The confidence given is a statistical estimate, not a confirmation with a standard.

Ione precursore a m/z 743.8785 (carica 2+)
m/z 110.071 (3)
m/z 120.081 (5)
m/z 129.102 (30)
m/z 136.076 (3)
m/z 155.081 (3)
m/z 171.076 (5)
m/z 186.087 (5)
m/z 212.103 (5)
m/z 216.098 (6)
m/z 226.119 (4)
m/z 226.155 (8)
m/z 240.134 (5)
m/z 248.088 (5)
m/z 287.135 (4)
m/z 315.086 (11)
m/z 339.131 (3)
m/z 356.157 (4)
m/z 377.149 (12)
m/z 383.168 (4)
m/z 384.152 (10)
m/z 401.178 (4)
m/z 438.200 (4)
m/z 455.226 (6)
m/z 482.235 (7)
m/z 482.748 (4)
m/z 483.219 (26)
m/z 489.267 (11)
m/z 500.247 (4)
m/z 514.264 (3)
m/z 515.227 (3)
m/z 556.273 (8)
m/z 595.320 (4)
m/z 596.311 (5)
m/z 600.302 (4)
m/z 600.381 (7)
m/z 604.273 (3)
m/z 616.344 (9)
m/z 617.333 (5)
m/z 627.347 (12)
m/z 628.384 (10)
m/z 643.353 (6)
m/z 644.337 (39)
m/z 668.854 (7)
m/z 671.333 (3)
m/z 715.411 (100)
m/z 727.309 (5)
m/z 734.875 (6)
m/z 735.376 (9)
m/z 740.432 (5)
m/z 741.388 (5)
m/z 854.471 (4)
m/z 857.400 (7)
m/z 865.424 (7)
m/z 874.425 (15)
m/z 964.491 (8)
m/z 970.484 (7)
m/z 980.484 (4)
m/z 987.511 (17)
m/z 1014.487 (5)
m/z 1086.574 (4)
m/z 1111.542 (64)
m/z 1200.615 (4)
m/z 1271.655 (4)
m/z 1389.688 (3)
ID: QSANVLGEAQKLND
Assignment confidence: 0.99
Monoisotopic mass: 1485.7423 Da
Cleavages seen: 7 of 13
Source protein: Immunoglobulin G-binding protein A (spa, P38507)
Protein positions: 74-87
Observed mass: 1485.742 Da
Fragment assignments: y2 (248.088) | y4 (489.267) | y8 (874.425) | y9 (987.511) | y10 (1086.574) | y11 (1200.615) | y12 (1271.655) | b2 (216.098) | b3 (287.135) | b4 (401.178) | b5 (500.247) | y5-17 (600.302) | y6-17 (671.333) | y8-17 (857.400) | y9-17 (970.484) | b4-18 (383.168) | b4-17 (384.152) | b5-18 (482.235) | b5-17 (483.219) | b6-18 (595.320) | b10-18 (980.484) | precursor-18(2+) (734.875) | precursor-18(2+) isotope (735.376)

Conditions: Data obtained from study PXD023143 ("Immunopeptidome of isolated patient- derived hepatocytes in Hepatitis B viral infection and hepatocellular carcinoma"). The sample derives from Homo sapiens. Sample details: extract: HLA-I bound peptides (immunoprecipitation). No digest: the peptides were measured without adding a protease. Instrument: Orbitrap Fusion Lumos (fragmentation by HCD).